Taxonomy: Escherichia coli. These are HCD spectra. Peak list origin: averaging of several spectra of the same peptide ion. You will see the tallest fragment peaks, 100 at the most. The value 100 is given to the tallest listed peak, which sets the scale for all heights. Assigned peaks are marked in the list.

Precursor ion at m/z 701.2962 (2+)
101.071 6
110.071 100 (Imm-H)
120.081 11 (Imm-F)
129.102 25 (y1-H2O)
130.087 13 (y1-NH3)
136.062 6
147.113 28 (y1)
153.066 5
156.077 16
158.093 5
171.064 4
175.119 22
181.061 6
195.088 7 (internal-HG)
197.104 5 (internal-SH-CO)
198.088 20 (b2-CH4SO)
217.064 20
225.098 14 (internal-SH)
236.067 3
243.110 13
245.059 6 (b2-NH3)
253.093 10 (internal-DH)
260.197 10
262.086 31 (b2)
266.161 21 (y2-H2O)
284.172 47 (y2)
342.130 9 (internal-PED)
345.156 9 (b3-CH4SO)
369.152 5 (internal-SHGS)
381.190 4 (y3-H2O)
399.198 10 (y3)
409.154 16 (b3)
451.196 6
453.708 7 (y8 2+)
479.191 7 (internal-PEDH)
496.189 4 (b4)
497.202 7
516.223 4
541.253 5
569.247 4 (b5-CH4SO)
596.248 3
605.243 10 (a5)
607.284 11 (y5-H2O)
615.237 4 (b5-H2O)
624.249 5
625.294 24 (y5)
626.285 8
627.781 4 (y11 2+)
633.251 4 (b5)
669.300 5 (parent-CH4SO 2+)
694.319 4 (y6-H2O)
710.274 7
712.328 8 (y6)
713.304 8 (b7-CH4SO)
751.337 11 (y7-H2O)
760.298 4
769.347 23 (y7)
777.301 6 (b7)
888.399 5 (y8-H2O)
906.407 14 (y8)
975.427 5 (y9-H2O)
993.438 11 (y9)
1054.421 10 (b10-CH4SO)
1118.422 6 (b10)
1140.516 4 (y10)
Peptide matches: {"M[Oxidation]NFSHGSPEDHK": "almost certain"}
Modifications: oxidation on M1 | Molecular formula: C58H84N18O21S | Calculated mass: 1400.5779 Da | Bonds covered: 10 of 11 | Species: Escherichia coli | Order taken from the database: P8-E9